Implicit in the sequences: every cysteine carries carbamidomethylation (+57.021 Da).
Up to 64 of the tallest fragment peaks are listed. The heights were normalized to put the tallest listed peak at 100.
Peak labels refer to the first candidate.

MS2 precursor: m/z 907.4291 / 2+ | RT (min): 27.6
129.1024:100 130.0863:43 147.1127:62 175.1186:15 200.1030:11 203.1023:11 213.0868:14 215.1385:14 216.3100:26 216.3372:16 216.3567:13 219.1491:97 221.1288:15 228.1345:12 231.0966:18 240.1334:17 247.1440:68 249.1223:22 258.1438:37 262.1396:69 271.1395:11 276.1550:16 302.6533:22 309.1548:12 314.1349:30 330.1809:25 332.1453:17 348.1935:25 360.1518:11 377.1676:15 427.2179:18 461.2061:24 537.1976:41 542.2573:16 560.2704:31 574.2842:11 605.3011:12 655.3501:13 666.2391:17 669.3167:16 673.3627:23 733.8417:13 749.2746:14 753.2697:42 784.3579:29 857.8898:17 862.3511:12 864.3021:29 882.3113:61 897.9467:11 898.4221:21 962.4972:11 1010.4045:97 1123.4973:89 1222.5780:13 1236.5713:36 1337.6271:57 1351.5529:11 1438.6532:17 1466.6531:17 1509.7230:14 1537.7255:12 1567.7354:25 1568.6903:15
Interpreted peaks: 129.1024 (y1-H2O), 219.1491 (a2), 1010.4045 (y8), 1123.4973 (y9), 262.1396 (y2), 247.1440 (b2), 147.1127 (y1), 882.3113 (y7), 1337.6271 (y11), 130.0863 (y1-NH3), 753.2697 (y6), 537.1976 (y4), 258.1438 (int(KE)), 1236.5713 (y10), 560.2704 (b5-H2O), 314.1349 (int(TET-H2O)), 784.3579 (y13++), 864.3021 (y7-H2O), 330.1809 (b3-H2O), 348.1935 (b3), 1567.7354 (y13), 673.3627 (b6-H2O), 249.1223 (int(FT)), 898.4221 (precursor-H2O++), 231.0966 (int(TE)), 240.1334 (int(KE-H2O)), 857.8898 (y14++), 1466.6531 (y12), 666.2391 (y5), 332.1453 (int(TET)), 669.3167 (y11++), 377.1676 (y3), 221.1288 (int(FT-CO)), 213.0868 (int(TE-H2O)), 215.1385 (int(TI)), 733.8417 (y12++), 203.1023 (int(TE-CO))
Proposed peptides: {"VFTETIIKESECDDK": "almost certain"}
Mods: only the fixed ones | Theoretical neutral mass: 1812.8451 Da | Error: -0.8 ppm | Intensity explained: 78% | Order not fixed by the main ion series: none

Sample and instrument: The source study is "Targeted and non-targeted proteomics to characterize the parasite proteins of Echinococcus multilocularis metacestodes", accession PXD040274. In terms of species, the sample is from Echinococcus multilocularis. Vesicle tissue lysed in 8 M urea, reduced, alkylated, short SDS-PAGE, lane cut into five slices, in-gel trypsin digestion; nanoLC C18 40-min gradient on Q Exactive, data-dependent top-10 label-free acquisition. Conditions of this sample: material: metacestode vesicle tissue; method: nanoLC C18, Q Exactive, data-dependent label-free. Protein digestion was performed with trypsin. Fragmentation was done with HCD.